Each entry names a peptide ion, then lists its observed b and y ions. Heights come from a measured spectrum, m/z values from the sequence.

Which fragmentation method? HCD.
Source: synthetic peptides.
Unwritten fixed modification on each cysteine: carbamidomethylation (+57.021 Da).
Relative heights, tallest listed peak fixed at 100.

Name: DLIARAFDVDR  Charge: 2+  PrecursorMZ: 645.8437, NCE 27
175.119(75.98) "y_1"|229.118(12.00) "b_2"|290.146(2.00) "y_2"|342.202(6.00) "b_3"|389.214(100.00) "y_3"
413.239(1.00) "b_4"|475.246(2.00) "y_8^2+"|531.788(3.00) "y_9^2+"|569.341(5.00) "b_5"|588.330(99.02) "y_10^2+"
640.378(2.00) "b_6"|651.310(5.00) "y_5"|722.347(9.00) "y_6"|787.446(5.00) "b_7"|902.473(62.01) "b_8"
1001.541(6.00) "b_9"|1116.568(37.01) "b_10"

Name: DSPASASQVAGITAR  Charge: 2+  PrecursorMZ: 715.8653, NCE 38
175.119(34.01) "y_1"|203.066(6.00) "b_2"|246.156(9.00) "y_2"|300.119(7.00) "b_3"|347.204(29.00) "y_3"
371.156(12.00) "b_4"|458.188(4.00) "b_5"|460.288(6.00) "y_4"|517.309(40.99) "y_5"|529.225(3.00) "b_6"
588.346(77.00) "y_6"|614.836(3.00) "y_13^2+"|687.415(52.98) "y_7"|815.473(33.01) "y_8"|902.505(100.00) "y_9"
973.543(54.00) "y_10"|1060.575(91.02) "y_11"|1131.612(36.01) "y_12"|1228.664(11.00) "y_13"

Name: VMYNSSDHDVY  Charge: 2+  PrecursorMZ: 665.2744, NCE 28
182.081(21.00) "y_1"|231.116(54.00) "b_2"|281.150(4.00) "y_2"|394.180(5.00) "b_3"|508.222(2.00) "b_4"
525.203(10.00) "b_9^2+"|533.235(11.00) "y_4"|550.220(10.00) "y_9^2+"|615.740(4.00) "y_10^2+"|648.262(5.00) "y_5"
735.294(9.00) "y_6"|822.326(27.00) "y_7"|936.369(40.99) "y_8"|1049.399(17.00) "b_9"|1099.433(100.00) "y_9"
1148.468(11.00) "b_10"|1230.473(18.01) "y_10"